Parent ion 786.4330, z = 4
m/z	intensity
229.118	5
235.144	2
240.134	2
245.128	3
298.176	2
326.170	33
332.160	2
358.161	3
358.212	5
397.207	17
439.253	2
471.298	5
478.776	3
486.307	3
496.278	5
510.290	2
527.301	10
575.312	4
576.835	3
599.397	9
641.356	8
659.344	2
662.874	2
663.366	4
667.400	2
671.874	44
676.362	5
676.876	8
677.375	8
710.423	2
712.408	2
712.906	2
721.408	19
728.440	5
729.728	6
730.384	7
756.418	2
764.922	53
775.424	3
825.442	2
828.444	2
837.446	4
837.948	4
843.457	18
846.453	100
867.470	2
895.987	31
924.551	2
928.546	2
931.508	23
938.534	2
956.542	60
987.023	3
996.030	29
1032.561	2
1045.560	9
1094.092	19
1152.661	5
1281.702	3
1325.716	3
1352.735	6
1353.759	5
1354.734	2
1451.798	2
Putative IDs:
* DLEKPFLLPVEAVYSVPGRGTVVTGTLER 0.99
Modifications: none; Formula: C143H232N36O43; Calculated monoisotopic mass: 3141.7074 Da; Error: -1.4 ppm; Explained intensity: 94%; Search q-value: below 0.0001; Protein: Elongation factor Tu, mitochondrial (TUFM, P49411)
Annotated peaks: 846.45 (y16(2+)); 956.54 (b8); 764.92 (y15(2+)); 671.87 (y13(2+)); 326.17 (PVE internal); 895.99 (y17(2+)); 996.03 (y19(2+)); 931.51 (y18(2+)); 1094.09 (y21(2+)); 721.41 (y14(2+)); 843.46 (b7); 397.21 (PVEA internal); 527.30 (b9(2+)); 1045.56 (y20(2+)); 641.36 (b11(2+)); 677.38 (b12(2+) iso1); 676.88 (b12(2+)); 730.38 (b6); 729.73 (y21(3+)); 1352.74 (b12); 358.21 (PFL internal); 229.12 (b2); 471.30 (PFLL internal); 676.36 (y6); 496.28 (PVEAV internal); 1152.66 (b10); 837.95 (y16-NH3(2+)); 575.31 (y5); 837.45 (y16-H2O(2+)); 663.37 (y13-NH3(2+)); 775.42 (y7); 358.16 (b3); 576.84 (b10(2+)); 1325.72 (y13-NH3); 486.31 (KPFL internal); 987.02 (y19-H2O(2+)); 245.13 (PF internal); 478.78 (b8(2+)); 1281.70 (b11); 1354.73 (b26-H2O(2+)); 756.42 (y15-NH3(2+)); 1032.56 (y10); 439.25 (LPVE internal); 928.55 (a8); 825.44 (b7-H2O); 1451.80 (b13); 662.87 (y13-H2O(2+)); 510.29 (y15(3+)); 938.53 (b8-H2O); 712.91 (y14-H2O(2+) iso1); 712.41 (y14-H2O(2+))

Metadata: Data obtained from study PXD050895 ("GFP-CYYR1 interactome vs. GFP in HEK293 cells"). Sample species: Homo sapiens. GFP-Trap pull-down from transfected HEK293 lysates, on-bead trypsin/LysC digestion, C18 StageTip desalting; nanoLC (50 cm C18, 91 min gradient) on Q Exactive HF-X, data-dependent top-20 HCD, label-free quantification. Sample conditions: strain: HEK293; material: cell lysate; extract: GFP-Trap affinity pull-down. The peptides come from proteins digested with trypsin. Fragment spectra were generated by HCD and measured on Q Exactive HF-X.